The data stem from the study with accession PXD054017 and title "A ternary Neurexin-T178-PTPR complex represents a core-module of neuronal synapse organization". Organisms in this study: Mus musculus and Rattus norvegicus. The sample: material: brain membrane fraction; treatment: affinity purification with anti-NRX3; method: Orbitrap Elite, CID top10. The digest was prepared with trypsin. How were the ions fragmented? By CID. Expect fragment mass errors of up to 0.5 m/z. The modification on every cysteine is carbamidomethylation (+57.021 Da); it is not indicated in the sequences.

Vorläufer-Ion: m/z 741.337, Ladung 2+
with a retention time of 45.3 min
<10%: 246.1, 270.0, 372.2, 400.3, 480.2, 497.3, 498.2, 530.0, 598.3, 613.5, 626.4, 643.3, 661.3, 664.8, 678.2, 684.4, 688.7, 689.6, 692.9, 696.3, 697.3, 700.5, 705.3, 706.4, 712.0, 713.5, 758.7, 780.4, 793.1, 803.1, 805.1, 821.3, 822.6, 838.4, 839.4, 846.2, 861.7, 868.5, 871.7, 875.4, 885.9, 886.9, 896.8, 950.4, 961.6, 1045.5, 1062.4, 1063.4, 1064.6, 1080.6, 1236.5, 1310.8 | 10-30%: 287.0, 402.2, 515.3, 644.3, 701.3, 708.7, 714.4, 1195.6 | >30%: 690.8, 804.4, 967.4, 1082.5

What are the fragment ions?
246.1 (y2), 402.2 (y3), 644.3 (y5), 804.4 (y6), 967.4 (y7), 1082.5 (y8), 1195.6 (y9), 598.3 (y9²⁺), 684.4 (y11²⁺), 287.0 (b3), 400.3 (b4), 678.2 (b6), 838.4 (b7), 1236.5 (b10), 497.3 (y4-H2O), 626.4 (y5-H2O), 270.0 (b3-NH3), 821.3 (b7-NH3), 1062.4 (b9-H2O), 1063.4 (b9-NH3), 372.2 (a4), 515.3 (y4 or b5)

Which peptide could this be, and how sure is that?
NGDIDYCELK[Formyl]AR
Probability correct: 0.90

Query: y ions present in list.
y2, y3, y5, y6, y7, y8, y9 and y11.